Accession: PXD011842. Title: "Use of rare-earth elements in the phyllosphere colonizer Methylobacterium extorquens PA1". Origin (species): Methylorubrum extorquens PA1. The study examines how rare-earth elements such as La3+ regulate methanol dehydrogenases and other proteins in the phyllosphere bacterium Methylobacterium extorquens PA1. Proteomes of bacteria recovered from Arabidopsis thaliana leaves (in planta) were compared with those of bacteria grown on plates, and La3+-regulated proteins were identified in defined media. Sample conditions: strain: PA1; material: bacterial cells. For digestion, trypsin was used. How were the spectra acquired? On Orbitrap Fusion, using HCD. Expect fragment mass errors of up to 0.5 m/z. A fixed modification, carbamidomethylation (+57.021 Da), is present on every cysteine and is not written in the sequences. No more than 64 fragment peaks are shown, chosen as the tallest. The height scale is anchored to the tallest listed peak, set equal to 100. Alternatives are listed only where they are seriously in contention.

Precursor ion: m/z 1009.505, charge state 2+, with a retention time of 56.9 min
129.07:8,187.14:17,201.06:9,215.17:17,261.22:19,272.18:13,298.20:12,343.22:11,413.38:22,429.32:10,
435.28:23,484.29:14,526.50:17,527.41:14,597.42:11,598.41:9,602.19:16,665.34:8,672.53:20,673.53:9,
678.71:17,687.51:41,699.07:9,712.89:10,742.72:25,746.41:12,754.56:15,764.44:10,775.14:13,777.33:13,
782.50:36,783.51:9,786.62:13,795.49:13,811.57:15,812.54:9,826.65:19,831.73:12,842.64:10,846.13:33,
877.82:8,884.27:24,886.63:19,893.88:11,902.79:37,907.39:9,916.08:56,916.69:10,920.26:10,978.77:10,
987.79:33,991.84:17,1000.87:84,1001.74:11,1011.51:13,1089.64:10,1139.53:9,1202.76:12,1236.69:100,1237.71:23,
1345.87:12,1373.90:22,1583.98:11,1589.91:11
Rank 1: TILTTDHPNGGVFTEYPR
Assignment confidence: 99%
Close rivals: none found
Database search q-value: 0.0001 | Protein's organism: Methylorubrum extorquens
Assignments:
129.07:8 ?,187.14:17 a2,201.06:9 ?,215.17:17 b2,261.22:19 ?,272.18:13 y2,298.20:12 ?,343.22:11 ?,413.38:22 ?,429.32:10 b4,
435.28:23 y3,484.29:14 ?,526.50:17 ?,527.41:14 ?,597.42:11 ?,598.41:9 ?,602.19:16 ?,665.34:8 y5,672.53:20 ?,673.53:9 ?,
678.71:17 ?,687.51:41 y12++,699.07:9 ?,712.89:10 ?,742.72:25 ?,746.41:12 ?,754.56:15 a7,764.44:10 b7-H2O,775.14:13 ?,777.33:13 ?,
782.50:36 b7,783.51:9 b7 iso1,786.62:13 y14-H2O++,795.49:13 y6-NH3 or y14++,811.57:15 ?,812.54:9 ?,826.65:19 ?,831.73:12 ?,842.64:10 ?,846.13:33 y15++,
877.82:8 ?,884.27:24 ?,886.63:19 ?,893.88:11 ?,902.79:37 y16++,907.39:9 ?,916.08:56 ?,916.69:10 ?,920.26:10 ?,978.77:10 ?,
987.79:33 ?,991.84:17 ?,1000.87:84 prec-H2O++,1001.74:11 ?,1011.51:13 ?,1089.64:10 b11-H2O,1139.53:9 y10,1202.76:12 ?,1236.69:100 y11,1237.71:23 y11 iso1,
1345.87:12 ?,1373.90:22 ?,1583.98:11 b15,1589.91:11 y14